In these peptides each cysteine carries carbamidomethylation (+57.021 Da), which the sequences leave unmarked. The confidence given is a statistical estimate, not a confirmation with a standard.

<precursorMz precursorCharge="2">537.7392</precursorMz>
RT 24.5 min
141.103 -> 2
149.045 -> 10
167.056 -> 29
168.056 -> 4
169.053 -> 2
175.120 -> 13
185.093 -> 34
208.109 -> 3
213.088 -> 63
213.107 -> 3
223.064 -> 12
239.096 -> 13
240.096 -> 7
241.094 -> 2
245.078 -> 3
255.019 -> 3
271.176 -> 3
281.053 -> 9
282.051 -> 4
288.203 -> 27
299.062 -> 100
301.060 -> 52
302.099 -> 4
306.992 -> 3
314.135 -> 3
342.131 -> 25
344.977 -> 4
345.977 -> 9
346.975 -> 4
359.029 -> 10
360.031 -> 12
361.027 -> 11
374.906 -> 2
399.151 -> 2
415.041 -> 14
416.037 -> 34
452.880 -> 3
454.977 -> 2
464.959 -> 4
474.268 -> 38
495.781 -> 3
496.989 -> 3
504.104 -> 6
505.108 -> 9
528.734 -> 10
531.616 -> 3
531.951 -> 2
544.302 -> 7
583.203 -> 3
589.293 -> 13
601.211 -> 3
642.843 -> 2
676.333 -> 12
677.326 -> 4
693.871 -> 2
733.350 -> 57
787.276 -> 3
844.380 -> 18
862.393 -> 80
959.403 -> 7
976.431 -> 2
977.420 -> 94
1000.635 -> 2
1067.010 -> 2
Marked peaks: 175.12 -> y1, 288.20 -> y2, 474.27 -> y4, 589.29 -> y5, 676.33 -> y6, 733.35 -> y7, 862.39 -> y8, 977.42 -> y9, 213.09 -> b2, 342.13 -> b3, 399.15 -> b4, 601.21 -> b6, 787.28 -> b8, 271.18 -> y2-NH3, 844.38 -> y8-H2O, 959.40 -> y9-H2O, 583.20 -> b6-H2O, 185.09 -> a2, 314.14 -> a3, 528.73 -> prec-H2O++, 245.08 -> int(DE), 302.10 -> int(DEG)
Best candidate: PDEGSN(+0.98)GELR (almost certain, 99%)
PTMs: deamidation on N6 | Chemical formula: C42H67N13O20 | Share of listed intensity explained: 56% | Bonds covered: 8 of 9 | Protein: Protocadherin alpha-C2 (PCDHAC2, Q9Y5I4) | Protein positions: 284-293

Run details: The sample under study is from Homo sapiens. Fragmentation by HCD.